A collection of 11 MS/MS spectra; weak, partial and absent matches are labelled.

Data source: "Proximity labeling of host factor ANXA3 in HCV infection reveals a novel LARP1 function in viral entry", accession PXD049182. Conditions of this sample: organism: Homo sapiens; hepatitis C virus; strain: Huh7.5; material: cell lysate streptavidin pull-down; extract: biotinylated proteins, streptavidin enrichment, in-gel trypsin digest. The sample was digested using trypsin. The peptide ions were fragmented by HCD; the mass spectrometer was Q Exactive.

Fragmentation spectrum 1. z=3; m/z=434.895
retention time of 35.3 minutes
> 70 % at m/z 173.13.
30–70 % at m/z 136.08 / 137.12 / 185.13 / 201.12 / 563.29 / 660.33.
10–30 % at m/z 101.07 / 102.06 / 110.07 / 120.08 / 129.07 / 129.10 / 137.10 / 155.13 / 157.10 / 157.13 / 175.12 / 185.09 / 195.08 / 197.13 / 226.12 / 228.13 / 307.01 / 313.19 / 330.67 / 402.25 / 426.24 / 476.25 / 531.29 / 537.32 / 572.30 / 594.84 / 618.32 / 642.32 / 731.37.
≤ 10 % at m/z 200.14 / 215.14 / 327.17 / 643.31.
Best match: QTLSAAAVFNDR[Label:13C(6)15N(4)]
Reliability: 30%
Lower-ranked matches: another sequence or form [70%]
Labelled peaks: 660.33 y5 | 185.13 y1 | 101.07 a1 | 120.08 immonium F | 330.67 y5²⁺ | 731.37 y6 | 313.19 int AAAV | 642.32 y5-H2O | 572.30 b6 | 643.31 y5-NH3

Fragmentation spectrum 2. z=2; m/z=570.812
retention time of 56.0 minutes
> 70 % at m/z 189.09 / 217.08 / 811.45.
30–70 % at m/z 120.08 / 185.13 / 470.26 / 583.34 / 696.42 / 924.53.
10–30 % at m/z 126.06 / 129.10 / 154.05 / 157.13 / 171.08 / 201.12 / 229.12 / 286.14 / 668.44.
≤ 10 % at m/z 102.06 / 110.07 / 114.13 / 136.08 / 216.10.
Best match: TDEVVTLTPR[Label:13C(6)15N(4)]
Reliability: 35%
Lower-ranked matches: another sequence or form [65%]
Labelled peaks: 189.09 a2 | 217.08 b2 | 185.13 y1 | 696.42 y6 | 924.53 y8 | 201.12 int VT | 229.12 int EV | 102.06 immonium E

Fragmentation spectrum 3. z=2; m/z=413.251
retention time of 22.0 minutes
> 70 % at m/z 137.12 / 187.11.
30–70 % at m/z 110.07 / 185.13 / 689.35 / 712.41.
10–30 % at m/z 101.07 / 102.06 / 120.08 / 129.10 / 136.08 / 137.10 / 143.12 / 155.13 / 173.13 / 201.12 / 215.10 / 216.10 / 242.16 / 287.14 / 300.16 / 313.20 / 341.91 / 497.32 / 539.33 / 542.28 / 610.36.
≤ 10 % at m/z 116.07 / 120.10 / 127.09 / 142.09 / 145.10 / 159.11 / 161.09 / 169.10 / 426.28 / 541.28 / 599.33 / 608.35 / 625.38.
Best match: ISQALASK[Label:13C(6)15N(2)]
Reliability: 99%
Protein match: RNA polymerase II-associated protein 3 (RPAP3, Q9H6T3)
Order taken from the database: none
Labelled peaks: 137.12 y1-H2O | 712.41 y7 | 173.13 a2 | 313.20 y3 | 155.13 y1 | 242.16 y2 | 201.12 b2 | 287.14 int SQA | 101.07 immonium Q | 497.32 y5 | 625.38 y6 | 608.35 y6-NH3 | 426.28 y4

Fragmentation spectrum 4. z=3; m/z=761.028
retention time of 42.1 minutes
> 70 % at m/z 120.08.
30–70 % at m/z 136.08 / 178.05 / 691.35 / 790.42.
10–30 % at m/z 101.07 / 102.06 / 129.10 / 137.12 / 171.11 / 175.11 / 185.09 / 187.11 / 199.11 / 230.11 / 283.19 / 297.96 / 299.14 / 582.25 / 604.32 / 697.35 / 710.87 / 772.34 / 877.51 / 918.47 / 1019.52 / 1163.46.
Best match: M[Oxidation]DK[Label:13C(6)15N(2)]NASTFEDVTQVSSAYQK[Label:13C(6)15N(2)]
Reliability: 90%
Protein match: Src substrate cortactin (CTTN, Q14247)
Order taken from the database: M1-T7, F8-D10, S16-Y18, Q19-K20
Labelled peaks: 120.08 immonium F | 691.35 y6 | 136.08 immonium Y | 790.42 y7 | 137.12 y1-H2O | 1163.46 b10 | 1019.52 y9 | 604.32 y5 | 102.06 immonium E | 230.11 int TQ | 918.47 y8 | 283.19 y2 | 772.34 b7 | 582.25 b10²⁺ | 187.11 int VS | 101.07 immonium Q

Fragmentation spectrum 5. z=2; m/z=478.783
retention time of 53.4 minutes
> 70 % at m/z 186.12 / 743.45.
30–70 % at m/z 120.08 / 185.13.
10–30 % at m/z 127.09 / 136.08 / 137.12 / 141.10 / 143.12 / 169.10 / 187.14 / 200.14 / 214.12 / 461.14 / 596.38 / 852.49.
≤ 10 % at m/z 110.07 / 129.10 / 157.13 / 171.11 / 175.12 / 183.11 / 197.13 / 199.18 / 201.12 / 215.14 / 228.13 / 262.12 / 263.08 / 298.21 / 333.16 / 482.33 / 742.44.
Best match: NVFNALIR[Label:13C(6)15N(4)]
Reliability: 99%
Protein match: Mitochondrial 2-oxoglutarate/malate carrier protein (SLC25A11, Q02978)
Order taken from the database: N1-V2, A5-L6
Labelled peaks: 186.12 a2 | 743.45 y6 | 120.08 immonium F | 185.13 y1 | 596.38 y5 | 214.12 b2 | 262.12 int FN | 333.16 int FNA | 482.33 y4 | 298.21 y2

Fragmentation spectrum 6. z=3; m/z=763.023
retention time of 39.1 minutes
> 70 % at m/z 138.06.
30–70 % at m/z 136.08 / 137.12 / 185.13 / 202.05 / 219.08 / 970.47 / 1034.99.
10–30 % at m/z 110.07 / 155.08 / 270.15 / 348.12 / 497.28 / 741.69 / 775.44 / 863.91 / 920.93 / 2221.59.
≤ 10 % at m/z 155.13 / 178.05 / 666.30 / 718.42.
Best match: AM[Oxidation]EVDER[Label:13C(6)15N(4)]PTEQYSDIGGLDK[Label:13C(6)15N(2)]
Reliability: 90%
Protein match: 26S proteasome regulatory subunit 6A (PSMC3, P17980)
Order taken from the database: A1-M2, D5-I15, G16-L18
Labelled peaks: 136.08 immonium Y | 137.12 y1-H2O | 1034.99 y18²⁺ | 970.47 y17²⁺ | 219.08 b2 | 348.12 b3 | 920.93 y16²⁺ | 155.08 b2-CH4SO | 497.28 y5 | 741.69 precursor-CH4SO³⁺ | 270.15 y2 | 155.13 y1

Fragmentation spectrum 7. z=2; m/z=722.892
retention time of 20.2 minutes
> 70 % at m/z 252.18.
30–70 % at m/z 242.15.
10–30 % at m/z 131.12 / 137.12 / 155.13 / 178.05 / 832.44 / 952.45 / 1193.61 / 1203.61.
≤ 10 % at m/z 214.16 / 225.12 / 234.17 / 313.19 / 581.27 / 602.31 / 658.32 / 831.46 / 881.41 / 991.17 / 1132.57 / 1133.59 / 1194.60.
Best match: LQASNVTNK[Label:13C(6)15N(2)]NDPK[Label:13C(6)15N(2)]
Reliability: 85%
Lower-ranked matches: another sequence or form [15%]
Protein match: RNA-binding protein Raly (RALY, Q9UKM9)
Order taken from the database: L1-Q2, S4-V6, T7-D11
Labelled peaks: 252.18 y2 | 242.15 b2 | 1193.61 b11 | 137.12 y1-H2O | 1203.61 y11 | 155.13 y1 | 832.44 y7 | 225.12 b2-NH3 | 1132.57 y10 | 214.16 a2 | 234.17 y2-H2O | 313.19 b3 | 602.31 y11²⁺

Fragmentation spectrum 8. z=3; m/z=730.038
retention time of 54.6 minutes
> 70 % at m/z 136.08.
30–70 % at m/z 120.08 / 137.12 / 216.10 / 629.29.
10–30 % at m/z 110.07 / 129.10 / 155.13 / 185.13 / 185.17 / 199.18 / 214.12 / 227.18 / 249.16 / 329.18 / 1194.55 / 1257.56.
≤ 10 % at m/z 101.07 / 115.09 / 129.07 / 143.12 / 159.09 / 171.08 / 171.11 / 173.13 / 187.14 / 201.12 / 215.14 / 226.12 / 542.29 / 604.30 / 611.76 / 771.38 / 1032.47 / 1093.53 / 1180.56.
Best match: TNLIVNYLPQNM[Oxidation]TQDELR[Label:13C(6)15N(4)]
Reliability: 85%
Lower-ranked matches: another sequence or form [15%]
Protein match: ELAV-like protein 1 (ELAVL1, Q15717)
Order taken from the database: T1-N2, I4-L8, P9-Q10, N11-M12, T13-Q14, D15-L17
Labelled peaks: 136.08 immonium Y | 216.10 b2 | 629.29 y10²⁺ | 329.18 b3 | 214.12 int VN | 185.13 y1 | 199.18 int LI-CO | 1257.56 y10 | 227.18 int LI | 771.38 y6 | 101.07 immonium Q | 226.12 int PQ | 1032.47 y8 | 542.29 y4

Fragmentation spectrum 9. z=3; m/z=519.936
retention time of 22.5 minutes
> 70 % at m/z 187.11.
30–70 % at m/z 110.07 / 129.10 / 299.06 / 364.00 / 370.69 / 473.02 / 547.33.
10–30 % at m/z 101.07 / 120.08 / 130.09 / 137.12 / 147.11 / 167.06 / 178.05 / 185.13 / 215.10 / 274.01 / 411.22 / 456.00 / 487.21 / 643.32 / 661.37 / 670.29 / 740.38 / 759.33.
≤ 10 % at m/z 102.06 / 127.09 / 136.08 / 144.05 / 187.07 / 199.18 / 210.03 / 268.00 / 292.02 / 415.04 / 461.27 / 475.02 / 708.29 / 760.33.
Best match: AFHNEAQVNPER[Label:13C(6)15N(4)]K[Label:13C(6)15N(2)]
Reliability: 55%
Lower-ranked matches: another sequence or form [45%]
Labelled peaks: 547.33 y4 | 110.07 immonium H | 137.12 y1-H2O | 101.07 immonium Q | 120.08 immonium F | 661.37 y5 | 670.29 b6 | 102.06 immonium E

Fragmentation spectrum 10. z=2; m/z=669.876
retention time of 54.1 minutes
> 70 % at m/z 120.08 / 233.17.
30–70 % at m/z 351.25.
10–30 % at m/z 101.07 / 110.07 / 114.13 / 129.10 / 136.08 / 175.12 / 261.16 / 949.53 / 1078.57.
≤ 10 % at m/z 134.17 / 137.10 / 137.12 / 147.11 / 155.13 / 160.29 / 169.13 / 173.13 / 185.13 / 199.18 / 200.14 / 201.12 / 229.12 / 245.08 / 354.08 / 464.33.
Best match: FIEDELQIPVK[Label:13C(6)15N(2)]
Reliability: 99%
Protein match: Adenylosuccinate synthetase isozyme 2 (ADSS2, P30520)
Order taken from the database: F1-I2, E3-Q7, P9-V10
Labelled peaks: 233.17 a2 | 120.08 immonium F | 351.25 y3 | 261.16 b2 | 101.07 immonium Q | 245.08 int ED | 155.13 y1 | 137.12 y1-H2O | 464.33 y4

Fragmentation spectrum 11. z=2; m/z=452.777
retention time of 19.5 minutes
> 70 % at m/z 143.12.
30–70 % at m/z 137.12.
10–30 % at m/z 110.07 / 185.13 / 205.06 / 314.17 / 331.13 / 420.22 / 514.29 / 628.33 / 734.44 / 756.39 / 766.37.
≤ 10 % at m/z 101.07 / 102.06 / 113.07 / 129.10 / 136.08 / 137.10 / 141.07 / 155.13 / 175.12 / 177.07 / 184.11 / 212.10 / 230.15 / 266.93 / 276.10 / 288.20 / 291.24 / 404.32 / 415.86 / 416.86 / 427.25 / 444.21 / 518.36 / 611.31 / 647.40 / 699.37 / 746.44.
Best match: AVSDQLK[Label:13C(6)15N(2)]K[Label:13C(6)15N(2)]
Reliability: 99%
Protein match: Helicase-like transcription factor (HLTF, Q14527)
Order taken from the database: A1-V2, D4-Q5
Labelled peaks: 143.12 a2 | 137.12 y1-H2O | 734.44 y6 | 331.13 int SDQ | 155.13 y1 | 291.24 y2 | 647.40 y5 | 444.21 int SDQL | 101.07 immonium Q | 404.32 y3 | 230.15 a3